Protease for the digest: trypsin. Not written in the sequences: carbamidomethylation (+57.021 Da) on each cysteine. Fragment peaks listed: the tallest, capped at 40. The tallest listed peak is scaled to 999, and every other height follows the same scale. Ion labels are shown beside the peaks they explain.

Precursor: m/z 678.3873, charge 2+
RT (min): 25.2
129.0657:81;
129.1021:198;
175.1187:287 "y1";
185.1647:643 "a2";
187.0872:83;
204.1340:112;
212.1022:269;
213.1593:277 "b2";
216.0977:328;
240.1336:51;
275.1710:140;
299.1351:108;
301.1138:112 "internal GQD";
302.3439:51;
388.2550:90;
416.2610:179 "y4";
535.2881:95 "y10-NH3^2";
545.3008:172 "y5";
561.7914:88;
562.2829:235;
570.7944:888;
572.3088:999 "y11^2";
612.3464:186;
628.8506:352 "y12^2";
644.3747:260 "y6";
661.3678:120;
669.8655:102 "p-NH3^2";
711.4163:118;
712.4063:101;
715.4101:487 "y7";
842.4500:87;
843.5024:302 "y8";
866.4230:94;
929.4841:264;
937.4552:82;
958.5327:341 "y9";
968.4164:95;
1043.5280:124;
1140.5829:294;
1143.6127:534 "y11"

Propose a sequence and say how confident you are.
VIGQDKAVEAVAR
Estimated confidence: 99%

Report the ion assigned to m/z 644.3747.
m/z 644.3747: y6, the last 6 residues (VEAVAR), charge 1+.

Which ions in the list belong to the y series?
y1, y4, y5, y6, y7, y8, y9, y11 and y12.

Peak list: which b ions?
b2.